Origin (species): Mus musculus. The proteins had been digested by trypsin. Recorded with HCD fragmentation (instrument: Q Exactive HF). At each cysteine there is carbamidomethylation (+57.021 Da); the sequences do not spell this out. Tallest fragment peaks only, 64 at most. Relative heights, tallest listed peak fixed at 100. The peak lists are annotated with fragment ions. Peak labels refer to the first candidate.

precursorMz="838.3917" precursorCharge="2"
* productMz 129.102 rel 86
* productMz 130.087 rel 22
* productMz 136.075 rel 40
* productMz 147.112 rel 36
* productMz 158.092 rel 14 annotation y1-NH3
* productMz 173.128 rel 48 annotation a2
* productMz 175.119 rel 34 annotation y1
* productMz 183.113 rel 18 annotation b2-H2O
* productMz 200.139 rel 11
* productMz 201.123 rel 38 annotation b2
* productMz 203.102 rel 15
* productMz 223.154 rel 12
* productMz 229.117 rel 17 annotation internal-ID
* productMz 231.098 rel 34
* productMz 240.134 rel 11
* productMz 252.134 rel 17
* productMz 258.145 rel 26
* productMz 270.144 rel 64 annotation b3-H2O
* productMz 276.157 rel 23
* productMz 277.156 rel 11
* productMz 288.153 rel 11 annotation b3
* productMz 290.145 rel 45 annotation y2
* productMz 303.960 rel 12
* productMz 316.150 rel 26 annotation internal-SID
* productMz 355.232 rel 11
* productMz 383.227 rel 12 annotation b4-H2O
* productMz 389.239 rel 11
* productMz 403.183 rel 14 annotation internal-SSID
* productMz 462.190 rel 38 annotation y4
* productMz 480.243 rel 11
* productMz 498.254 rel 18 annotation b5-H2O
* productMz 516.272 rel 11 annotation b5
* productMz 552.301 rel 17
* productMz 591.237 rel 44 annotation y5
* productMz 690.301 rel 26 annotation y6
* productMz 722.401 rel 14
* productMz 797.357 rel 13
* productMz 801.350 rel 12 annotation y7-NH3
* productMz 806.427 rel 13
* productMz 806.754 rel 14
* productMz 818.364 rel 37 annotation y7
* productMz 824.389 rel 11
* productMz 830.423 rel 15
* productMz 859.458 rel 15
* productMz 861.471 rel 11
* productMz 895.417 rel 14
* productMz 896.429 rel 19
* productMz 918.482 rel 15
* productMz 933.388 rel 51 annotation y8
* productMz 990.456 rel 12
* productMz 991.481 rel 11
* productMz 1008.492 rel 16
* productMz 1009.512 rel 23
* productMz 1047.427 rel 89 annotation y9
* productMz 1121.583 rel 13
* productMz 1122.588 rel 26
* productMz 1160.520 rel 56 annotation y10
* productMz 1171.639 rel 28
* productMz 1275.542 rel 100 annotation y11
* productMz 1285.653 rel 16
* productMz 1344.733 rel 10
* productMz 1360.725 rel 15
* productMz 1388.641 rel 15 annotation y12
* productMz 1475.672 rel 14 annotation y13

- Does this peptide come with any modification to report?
  No reportable modification.

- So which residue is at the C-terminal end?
  That is arginine (R).

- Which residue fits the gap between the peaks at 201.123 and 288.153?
  The separation is 87.030, consistent with serine (S) at residue mass 87.032.

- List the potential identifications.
  LSSIDLNDQVEGDDR
Chance of being right: 99%

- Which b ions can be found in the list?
  b2, b3 and b5.